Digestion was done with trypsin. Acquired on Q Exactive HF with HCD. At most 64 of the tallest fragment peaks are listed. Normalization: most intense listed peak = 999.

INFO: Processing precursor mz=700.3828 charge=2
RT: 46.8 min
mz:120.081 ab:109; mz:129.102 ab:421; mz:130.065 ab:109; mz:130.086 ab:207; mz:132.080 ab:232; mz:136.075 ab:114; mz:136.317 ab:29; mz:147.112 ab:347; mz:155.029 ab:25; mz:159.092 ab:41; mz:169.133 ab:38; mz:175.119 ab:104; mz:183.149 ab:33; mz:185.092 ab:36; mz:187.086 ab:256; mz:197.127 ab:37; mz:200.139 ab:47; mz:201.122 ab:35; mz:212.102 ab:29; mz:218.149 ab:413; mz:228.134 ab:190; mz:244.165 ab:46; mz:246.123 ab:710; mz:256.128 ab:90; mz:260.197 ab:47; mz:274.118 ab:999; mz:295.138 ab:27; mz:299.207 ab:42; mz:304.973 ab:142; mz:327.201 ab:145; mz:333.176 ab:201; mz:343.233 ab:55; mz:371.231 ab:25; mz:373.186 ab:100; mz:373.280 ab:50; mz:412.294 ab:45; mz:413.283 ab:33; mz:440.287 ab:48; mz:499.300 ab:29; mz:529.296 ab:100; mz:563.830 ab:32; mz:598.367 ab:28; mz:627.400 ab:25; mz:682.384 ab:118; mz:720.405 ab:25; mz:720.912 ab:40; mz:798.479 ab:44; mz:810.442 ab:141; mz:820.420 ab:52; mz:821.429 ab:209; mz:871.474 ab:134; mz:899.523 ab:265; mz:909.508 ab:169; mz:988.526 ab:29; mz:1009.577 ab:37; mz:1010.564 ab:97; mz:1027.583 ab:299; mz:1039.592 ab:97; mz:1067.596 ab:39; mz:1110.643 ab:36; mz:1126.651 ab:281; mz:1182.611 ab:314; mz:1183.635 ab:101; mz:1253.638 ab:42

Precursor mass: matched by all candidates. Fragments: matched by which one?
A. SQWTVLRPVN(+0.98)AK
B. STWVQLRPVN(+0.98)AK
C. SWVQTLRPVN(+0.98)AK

Select C (SWVQTLRPVN(+0.98)AK).

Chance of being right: 99%
Assigned peaks: 129.102 y1-H2O | 130.086 y1-NH3 | 147.112 y1 | 159.092 W immonium | 169.133 internal-PV-CO | 197.127 internal-PV | 200.139 y2-H2O | 201.122 y2-NH3 | 218.149 y2 | 228.134 internal-VQ | 246.123 a2 | 274.118 b2 | 333.176 y3 | 373.186 b3 | 499.300 internal-QTLR | 529.296 y5 | 563.830 y10^2 | 798.479 y7 | 871.474 b7 | 899.523 y8 | 1009.577 y9-H2O | 1010.564 y9-NH3 | 1027.583 y9 | 1067.596 b9 | 1126.651 y10 | 1182.611 b10